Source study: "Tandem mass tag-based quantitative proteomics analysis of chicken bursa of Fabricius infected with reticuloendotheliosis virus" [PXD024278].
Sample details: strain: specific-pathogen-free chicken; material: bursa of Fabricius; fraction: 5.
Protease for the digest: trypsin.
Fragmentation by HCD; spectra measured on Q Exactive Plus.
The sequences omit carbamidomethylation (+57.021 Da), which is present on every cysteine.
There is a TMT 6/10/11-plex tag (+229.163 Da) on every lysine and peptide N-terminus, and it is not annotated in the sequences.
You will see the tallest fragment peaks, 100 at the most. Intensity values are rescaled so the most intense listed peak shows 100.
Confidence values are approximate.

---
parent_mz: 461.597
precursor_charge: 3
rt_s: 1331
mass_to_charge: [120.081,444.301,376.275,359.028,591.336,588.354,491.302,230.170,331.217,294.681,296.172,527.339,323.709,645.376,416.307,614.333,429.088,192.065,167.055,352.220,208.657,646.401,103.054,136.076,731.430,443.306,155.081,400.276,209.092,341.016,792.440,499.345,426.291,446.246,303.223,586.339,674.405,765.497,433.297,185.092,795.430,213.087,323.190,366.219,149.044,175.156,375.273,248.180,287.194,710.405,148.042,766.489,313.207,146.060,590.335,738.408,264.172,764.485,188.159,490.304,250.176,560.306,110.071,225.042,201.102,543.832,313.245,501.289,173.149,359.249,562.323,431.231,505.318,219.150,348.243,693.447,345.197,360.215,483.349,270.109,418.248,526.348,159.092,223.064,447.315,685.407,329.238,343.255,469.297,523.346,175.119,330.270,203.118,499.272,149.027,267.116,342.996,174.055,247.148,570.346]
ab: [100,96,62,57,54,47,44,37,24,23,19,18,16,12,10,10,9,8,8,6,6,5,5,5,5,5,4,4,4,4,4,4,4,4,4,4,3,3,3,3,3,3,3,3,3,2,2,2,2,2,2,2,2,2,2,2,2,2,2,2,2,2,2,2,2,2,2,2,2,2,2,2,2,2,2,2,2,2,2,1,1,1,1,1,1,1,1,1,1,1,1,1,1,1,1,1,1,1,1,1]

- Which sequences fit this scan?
  TIM[Oxidation]FGPDK 0.99

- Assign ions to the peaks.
  imm F 120.081
b2 444.301
y1 376.275
b3 591.336
y3 588.354
y2 491.302
intact tag 230.170
b1 331.217
y3(2+) 294.681
b3-64 527.339
y4 645.376
a2 416.307
b5-64 731.430
int(GP) 155.081
y5 792.440
b2-18 426.291
a1 303.223
b4-64 674.405
int(PD-28) 185.092
b5 795.430
int(PD) 213.087
y4(2+) 323.190
a4 710.405
b4 738.408
y1-17 359.249
int(GPD) 270.109
y3-18 570.346

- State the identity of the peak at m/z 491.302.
  That peak, m/z 491.302, is y2: the last 2 residues (DK), charge 1+.

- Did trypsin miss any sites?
  Zero missed sites.

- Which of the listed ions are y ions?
  y1, y2, y3, y4 and y5.